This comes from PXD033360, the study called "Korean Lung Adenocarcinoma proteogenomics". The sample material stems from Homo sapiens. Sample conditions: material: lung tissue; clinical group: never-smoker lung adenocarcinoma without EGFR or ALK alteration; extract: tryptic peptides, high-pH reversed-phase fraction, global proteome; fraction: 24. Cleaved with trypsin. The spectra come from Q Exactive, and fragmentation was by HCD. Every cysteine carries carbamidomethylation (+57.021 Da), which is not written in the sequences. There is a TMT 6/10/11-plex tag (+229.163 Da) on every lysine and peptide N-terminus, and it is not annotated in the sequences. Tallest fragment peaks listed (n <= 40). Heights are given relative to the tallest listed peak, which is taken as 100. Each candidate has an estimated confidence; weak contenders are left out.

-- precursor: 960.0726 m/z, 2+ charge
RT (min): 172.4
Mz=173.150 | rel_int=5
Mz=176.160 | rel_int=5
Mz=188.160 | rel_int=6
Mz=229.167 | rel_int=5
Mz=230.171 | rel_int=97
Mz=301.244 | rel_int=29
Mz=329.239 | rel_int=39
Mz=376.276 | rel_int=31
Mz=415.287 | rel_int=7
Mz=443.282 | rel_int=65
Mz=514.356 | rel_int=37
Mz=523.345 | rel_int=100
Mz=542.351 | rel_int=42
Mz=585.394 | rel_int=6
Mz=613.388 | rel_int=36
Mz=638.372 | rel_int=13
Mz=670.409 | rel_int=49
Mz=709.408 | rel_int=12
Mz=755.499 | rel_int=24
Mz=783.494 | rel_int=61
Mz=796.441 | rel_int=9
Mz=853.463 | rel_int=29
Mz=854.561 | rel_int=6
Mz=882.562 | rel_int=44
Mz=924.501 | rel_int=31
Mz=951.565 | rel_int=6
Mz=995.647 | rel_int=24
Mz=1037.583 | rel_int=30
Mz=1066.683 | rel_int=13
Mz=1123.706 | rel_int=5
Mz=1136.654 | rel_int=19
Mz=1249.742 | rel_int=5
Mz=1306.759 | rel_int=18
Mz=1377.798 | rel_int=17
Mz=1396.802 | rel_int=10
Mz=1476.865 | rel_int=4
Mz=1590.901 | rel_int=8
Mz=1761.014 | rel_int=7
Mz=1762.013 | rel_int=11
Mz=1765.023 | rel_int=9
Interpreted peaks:
m/z 230.171: cleaved tag
m/z 301.244: a1
m/z 329.239: b1
m/z 376.276: y1
m/z 415.287: a2
m/z 443.282: b2
m/z 514.356: a3
m/z 523.345: y2
m/z 542.351: b3
m/z 585.394: a4
m/z 613.388: b4
m/z 638.372: y3
m/z 670.409: b5
m/z 709.408: y4
m/z 755.499: a6
m/z 783.494: b6
m/z 796.441: y5
m/z 853.463: y6
m/z 882.562: b7
m/z 924.501: y7
m/z 951.565: parent-NH3^2
m/z 995.647: b8
m/z 1037.583: y8
m/z 1066.683: b9
m/z 1123.706: b10
m/z 1136.654: y9
m/z 1249.742: y10
m/z 1306.759: y11
m/z 1377.798: y12
m/z 1396.802: b13
m/z 1476.865: y13
m/z 1590.901: y14
Best hit: VNVAGLVLAGSADFK
Confidence: 99%
Calculated mass: 1918.1293 Da | Precursor error: +0.7 ppm | Matched intensity: 95% | Bond coverage: 14 of 14 | From protein: Eukaryotic peptide chain release factor subunit 1 (ETF1, P62495) | Location: 219-233 | Measured neutral mass: 1918.131 Da